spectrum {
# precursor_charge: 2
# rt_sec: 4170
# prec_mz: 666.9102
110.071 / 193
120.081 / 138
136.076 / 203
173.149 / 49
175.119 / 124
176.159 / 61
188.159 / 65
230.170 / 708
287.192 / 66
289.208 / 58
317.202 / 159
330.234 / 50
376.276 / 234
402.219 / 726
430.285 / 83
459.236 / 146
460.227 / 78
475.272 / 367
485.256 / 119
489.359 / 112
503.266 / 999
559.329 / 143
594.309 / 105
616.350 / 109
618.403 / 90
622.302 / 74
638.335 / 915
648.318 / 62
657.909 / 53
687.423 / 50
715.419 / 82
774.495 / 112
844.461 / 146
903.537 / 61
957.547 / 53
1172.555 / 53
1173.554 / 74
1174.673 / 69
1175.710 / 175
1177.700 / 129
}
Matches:
#1 [+229.1629]-SLEGVEIK[+229.1629] (secure)
Mods: a TMT 6/10/11-plex tag on the N-terminus and a TMT 6/10/11-plex tag on K8
Elemental formula: C54[13C]8H107N11[15N]2O18
Calculated monoisotopic mass: 1331.8066 Da
Precursor error: -0.6 ppm
Bond coverage: 7 of 7
Observed mass: 1331.806 Da
Peptide ends: one end was not made by the enzyme
Residues the ladder does not order: none
Matched peaks:
y1	376.276
y2	489.359
y3	618.403
y5	774.495
y6	903.537
b1	317.202
b2	430.285
b3	559.329
b4	616.350
b5	715.419
b6	844.461
b7	957.547
a1	289.208
a5	687.423
parent-H2O++	657.909
whole tag	230.170

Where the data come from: Sample species: Bos taurus. Conditions of this sample: material: serum; time: 12-24 h after calving; mixed groups: retained placenta and physiologic puerperium samples plus pooled internal standard. Digest: trypsin. Spectrometer: Q Exactive.